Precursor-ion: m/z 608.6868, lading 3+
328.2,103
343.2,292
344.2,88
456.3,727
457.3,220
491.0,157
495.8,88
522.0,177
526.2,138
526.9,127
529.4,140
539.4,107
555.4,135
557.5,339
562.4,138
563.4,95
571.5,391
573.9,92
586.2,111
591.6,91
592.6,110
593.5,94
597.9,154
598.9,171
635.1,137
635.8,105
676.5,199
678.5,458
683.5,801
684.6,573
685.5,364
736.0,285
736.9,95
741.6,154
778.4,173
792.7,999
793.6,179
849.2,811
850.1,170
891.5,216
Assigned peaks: y3+ 343.2, y4+ 456.3, y5+ 555.4, y7+ 683.5, y12++ 586.2, b5+ 539.4, b10++ 522.0, b11++ 571.5, b13++ 635.8, b15++ 741.6, y4+ isotope 457.3
Peptide candidates:
1) LKVVVDC[+57.0215]GNGVAGVIAPR: 90%
PTMs: carbamidomethylation on C7; Calculated mass: 1823.0087 Da; Error: +16.3 ppm; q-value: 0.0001; Measured neutral mass: 1823.039 Da

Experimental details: Label-free quantitative proteomics of the free-living diazotroph Azotobacter chroococcum grown under nitrogen-fixing (diazotrophic) and/or phosphorus-mobilizing conditions. Cells were sampled at matched growth and consumption rates to compare proteome changes between conditions. The dataset was later reanalysed to test how statistical methods affect functional enrichment. Experimental condition: organism: Azotobacter chroococcum; strain: NCIMB 8003; material: cells. The sample was digested using trypsin. MS/MS on Orbitrap Fusion, fragmentation by CID. Fragments were measured at unit resolution, so match them within 0.5 m/z.